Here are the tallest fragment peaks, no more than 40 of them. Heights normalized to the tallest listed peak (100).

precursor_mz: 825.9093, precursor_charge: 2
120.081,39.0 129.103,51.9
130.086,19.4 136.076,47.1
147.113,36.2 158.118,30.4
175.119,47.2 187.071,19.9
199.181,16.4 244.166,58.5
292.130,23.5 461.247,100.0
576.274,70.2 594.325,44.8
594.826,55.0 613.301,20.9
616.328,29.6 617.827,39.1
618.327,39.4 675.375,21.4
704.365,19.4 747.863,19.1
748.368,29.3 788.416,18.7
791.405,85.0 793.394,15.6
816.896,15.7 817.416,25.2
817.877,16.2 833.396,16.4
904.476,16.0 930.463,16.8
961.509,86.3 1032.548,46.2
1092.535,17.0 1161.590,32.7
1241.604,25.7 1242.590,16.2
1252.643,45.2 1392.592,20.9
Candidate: GVGEFEAGISKN(deam)GQTR
Probability correct: 98%
PTMs: deamidation on N12 | Elemental formula: C69H111N21O26 | Monoisotopic mass: 1649.8009 Da | Precursor mass error: +1.9 ppm | Cleavages seen: 10 of 15 | Precursor neutral mass: 1649.804 Da | Order taken from the database: G1-V2, G3-F5, G13-T15
Assignments: 120.081 -> imm(F), 129.103 -> a2+, 175.119 -> y1+, 187.071 -> int. GE, 461.247 -> y4+, 576.274 -> y5+, 704.365 -> y6+, 747.863 -> y14++, 748.368 -> y14++ 13C, 791.405 -> y7+, 816.896 -> precursor-H2O++, 904.476 -> y8+, 961.509 -> y9+, 1032.548 -> y10+, 1161.590 -> y11+

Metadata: The sample under study is from Homo sapiens. Recorded for this sample: run type: fraction series; strain: HEK293; material: cells; dose: 250 µg peptide; fraction: 03. MS2 fragmentation method: HCD.